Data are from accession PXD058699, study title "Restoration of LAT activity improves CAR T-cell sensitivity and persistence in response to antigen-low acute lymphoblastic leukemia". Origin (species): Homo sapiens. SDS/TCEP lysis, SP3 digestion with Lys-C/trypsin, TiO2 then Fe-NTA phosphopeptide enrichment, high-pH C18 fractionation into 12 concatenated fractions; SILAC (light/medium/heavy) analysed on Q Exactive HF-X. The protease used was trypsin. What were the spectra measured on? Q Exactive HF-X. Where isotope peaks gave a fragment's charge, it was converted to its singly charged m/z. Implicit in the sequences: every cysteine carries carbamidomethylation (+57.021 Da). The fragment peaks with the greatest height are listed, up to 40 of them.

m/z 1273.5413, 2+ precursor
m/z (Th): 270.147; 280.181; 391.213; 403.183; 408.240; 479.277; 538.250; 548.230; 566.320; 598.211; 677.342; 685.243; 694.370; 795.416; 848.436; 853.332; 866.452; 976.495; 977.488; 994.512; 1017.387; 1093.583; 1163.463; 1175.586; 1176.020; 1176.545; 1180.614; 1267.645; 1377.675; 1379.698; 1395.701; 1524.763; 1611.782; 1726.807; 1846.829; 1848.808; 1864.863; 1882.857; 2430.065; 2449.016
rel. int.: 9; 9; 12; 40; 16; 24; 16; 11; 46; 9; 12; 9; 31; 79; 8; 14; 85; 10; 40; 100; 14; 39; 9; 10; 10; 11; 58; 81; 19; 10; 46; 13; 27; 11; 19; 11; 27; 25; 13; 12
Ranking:
  SSLDYS(+79.97)SDSEQSSVQATQSAQEK(+4.03) | 60%
  SSLDYSS(+79.97)DSEQSSVQATQSAQEK(+4.03) | 35%
These differ only in where the modification sits.
Precursor neutral mass: 2545.068 Da
Fragment annotation, assuming the first: 280.181 y2, 408.240 y3, 479.277 y4, 694.370 y6, 795.416 y7, 866.452 y8, 994.512 y9, 1093.583 y10, 1180.614 y11, 1267.645 y12, 1395.701 y13, 1611.782 y15, 1726.807 y16, 403.183 b4, 391.213 y3-NH3, 677.342 y6-NH3, 848.436 y8-H2O, 976.495 y9-H2O, 977.488 y9-NH3, 1882.857 y18-H3PO4, 270.147 b3-H2O